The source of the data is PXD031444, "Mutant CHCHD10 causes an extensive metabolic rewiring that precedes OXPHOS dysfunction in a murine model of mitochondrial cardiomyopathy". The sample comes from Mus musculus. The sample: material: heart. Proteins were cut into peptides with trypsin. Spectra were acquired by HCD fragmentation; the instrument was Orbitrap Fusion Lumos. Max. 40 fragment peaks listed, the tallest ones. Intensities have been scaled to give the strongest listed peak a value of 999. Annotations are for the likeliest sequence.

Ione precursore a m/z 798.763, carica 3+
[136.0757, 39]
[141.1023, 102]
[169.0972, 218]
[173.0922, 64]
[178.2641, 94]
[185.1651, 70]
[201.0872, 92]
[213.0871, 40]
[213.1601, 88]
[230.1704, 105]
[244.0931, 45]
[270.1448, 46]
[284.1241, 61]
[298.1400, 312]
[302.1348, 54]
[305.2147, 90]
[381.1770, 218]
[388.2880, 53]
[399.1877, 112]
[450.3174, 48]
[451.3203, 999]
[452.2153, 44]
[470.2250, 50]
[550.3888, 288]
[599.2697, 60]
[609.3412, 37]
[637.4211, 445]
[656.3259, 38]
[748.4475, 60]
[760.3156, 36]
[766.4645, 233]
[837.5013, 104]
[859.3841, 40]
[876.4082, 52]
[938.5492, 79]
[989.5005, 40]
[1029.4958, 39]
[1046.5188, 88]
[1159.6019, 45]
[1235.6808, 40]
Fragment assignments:
* 136.0757 = imm. Y
* 141.1023 = int(PA-CO)
* 169.0972 = int(PA)
* 173.0922 = int(TA)
* 185.1651 = a2
* 201.0872 = int(AE)
* 213.1601 = b2
* 244.0931 = int(EN)
* 284.1241 = int(AET-H2O)
* 298.1400 = int(PAE)
* 302.1348 = int(AET)
* 305.2147 = intact tag
* 399.1877 = int(PAET)
* 451.3203 = y1
* 470.2250 = int(PAETA)
* 550.3888 = y2
* 599.2697 = int(PAETAE)
* 609.3412 = y9-H2O++
* 637.4211 = y3
* 656.3259 = b6
* 748.4475 = y4-H2O
* 766.4645 = y4
* 837.5013 = y5
* 859.3841 = b8-NH3
* 876.4082 = b8
* 938.5492 = y6
* 989.5005 = b9
* 1029.4958 = b10-NH3
* 1046.5188 = b10
* 1159.6019 = b11
* 1235.6808 = y9
Proposed sequence: VLAENEYGIGLPAETAESVK[+304.2071]
Probability: 0.99
Chemical formula: C100[13C]7H173N23[15N]2O36
Measured neutral mass: 2393.267 Da
Residues the ladder does not order: V1-L2, A3-E6, Y7-G8, P12-E14